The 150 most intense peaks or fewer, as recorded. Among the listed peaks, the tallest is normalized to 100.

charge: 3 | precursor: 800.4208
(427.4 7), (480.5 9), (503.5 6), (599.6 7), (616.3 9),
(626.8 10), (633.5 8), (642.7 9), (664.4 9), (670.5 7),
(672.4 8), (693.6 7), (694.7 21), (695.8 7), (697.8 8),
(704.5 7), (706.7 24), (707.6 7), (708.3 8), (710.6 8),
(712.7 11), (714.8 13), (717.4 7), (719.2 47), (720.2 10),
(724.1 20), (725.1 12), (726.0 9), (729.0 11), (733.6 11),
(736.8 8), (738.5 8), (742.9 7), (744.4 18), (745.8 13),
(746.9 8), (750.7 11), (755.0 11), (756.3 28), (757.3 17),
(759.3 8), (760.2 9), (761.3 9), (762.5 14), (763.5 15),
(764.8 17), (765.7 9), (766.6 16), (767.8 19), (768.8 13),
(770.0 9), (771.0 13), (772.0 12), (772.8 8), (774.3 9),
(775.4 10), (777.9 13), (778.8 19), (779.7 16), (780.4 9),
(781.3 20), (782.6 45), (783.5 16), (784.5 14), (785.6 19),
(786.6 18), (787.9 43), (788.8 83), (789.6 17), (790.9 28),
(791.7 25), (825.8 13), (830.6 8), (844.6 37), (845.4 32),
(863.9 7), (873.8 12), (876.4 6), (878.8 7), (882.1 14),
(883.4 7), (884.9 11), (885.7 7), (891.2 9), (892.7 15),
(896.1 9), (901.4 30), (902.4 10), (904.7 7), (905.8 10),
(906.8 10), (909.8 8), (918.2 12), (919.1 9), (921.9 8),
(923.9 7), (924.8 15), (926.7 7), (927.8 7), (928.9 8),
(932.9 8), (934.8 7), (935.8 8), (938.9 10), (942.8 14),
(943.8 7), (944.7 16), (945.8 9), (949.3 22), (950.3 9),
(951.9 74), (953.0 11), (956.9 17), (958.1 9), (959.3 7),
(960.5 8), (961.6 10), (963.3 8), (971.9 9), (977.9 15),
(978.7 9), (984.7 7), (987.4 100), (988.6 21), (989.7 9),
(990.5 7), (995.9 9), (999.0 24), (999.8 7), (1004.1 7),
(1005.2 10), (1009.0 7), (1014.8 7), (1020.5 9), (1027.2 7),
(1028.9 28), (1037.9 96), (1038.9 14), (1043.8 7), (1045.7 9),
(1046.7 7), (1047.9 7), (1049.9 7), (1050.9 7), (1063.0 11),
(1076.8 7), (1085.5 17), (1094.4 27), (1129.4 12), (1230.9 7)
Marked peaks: 616.3 y5; 744.4 y6; 1045.7 y9; 787.9 y13++; 844.6 y14++; 951.9 y16++; 987.4 y17++; 1037.9 y18++; 1046.7 y9 iso1
Best hit: DPLTATILYQHTTAEQLVQEK - 99%
Modified residues: none
Intensity explained: 18%
Source protein: Methyltransferase type 11 domain-containing protein (SELMODRAFT_233156, D8S5A6)
Residues: 73-93
Species: Selaginella moellendorffii
Residues whose order the peaks leave open: D1-L3, T6-I7, Y9-T12, T13-E15, L17-K21

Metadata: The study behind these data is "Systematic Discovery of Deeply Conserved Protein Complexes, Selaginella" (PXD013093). The sample was taken from Selaginella moellendorffii. The sample: run type: fraction series; material: green tissue; extract: native protein extract, size exclusion chromatography; fraction: SEC fraction 20. The peptides result from digestion with trypsin. MS instrument: Orbitrap Fusion Lumos. Low-resolution MS/MS; allow 0.5 m/z on fragment masses.